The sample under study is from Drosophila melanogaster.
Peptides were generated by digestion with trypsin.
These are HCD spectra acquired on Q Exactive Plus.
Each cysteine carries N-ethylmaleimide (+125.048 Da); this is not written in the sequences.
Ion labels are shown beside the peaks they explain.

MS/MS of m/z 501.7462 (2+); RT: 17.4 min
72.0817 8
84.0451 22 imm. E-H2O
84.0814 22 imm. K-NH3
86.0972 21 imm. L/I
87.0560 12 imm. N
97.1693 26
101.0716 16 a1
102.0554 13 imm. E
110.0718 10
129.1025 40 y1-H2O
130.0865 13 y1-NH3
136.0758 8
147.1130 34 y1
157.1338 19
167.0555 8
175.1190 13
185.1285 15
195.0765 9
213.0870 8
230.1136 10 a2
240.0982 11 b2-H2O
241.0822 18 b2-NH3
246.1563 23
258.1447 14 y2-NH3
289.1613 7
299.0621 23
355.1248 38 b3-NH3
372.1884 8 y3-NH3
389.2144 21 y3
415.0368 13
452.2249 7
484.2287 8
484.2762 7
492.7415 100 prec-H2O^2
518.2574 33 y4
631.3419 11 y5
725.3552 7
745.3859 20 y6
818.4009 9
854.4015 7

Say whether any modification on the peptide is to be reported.
No, none.

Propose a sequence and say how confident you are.
QENLENQK [very high]

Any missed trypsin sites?
Missed sites: 0.

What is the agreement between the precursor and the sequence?
The calculated m/z comes out at 501.7462, for an error of +0.1 ppm.

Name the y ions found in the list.
y1, y3, y4, y5 and y6.

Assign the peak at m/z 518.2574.
At m/z 518.2574: y4, corresponding to the last 4 residues (ENQK), charge 1+.